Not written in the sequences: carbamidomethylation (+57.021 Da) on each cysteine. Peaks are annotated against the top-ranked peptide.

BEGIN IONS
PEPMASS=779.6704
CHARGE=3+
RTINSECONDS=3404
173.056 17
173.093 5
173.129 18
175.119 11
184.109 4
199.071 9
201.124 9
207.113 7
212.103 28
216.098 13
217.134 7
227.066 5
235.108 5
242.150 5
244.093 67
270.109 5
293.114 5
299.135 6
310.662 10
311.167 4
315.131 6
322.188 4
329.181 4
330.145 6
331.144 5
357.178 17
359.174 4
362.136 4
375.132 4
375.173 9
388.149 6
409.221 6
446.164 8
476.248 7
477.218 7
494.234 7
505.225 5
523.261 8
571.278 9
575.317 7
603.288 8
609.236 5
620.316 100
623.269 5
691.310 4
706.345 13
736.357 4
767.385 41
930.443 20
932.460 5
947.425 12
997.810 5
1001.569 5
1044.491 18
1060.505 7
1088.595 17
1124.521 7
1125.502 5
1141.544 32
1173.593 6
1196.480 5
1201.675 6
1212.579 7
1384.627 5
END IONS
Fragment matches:
mz,ion
173.056,b2
175.119,y1
184.109,internal-PN-CO
207.113,internal-AY-CO
212.103,internal-PN
216.098,a3
235.108,internal-AY
244.093,b3
293.114,internal-YE
299.135,internal-PNS
310.662,y5++
322.188,y2
331.144,internal-GAMA
359.174,internal-FPN
375.132,b4
388.149,internal-SQGD
409.221,y3
523.261,y4
571.278,y9++
603.288,y5-NH3
609.236,b6
620.316,y5
767.385,y6
930.443,y7
1044.491,y8
1124.521,y9-NH3
1141.544,y9
1212.579,y10
1384.627,y12
Top candidate: DGAMAYESQGDAPNYFPNSFR (0.99)
Modified residues: none
Molecular formula: C102H141N27O35S
Calculated mass: 2335.9804 Da
Mass error: +3.8 ppm
Bond coverage: 15 of 20
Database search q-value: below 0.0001
Measured neutral mass: 2335.989 Da
Order not fixed by the main ion series: D1-G2, A5-Y6, E7-Q9, G10-D11

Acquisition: Protein digestion was performed with trypsin. Note that fragmentation was by HCD.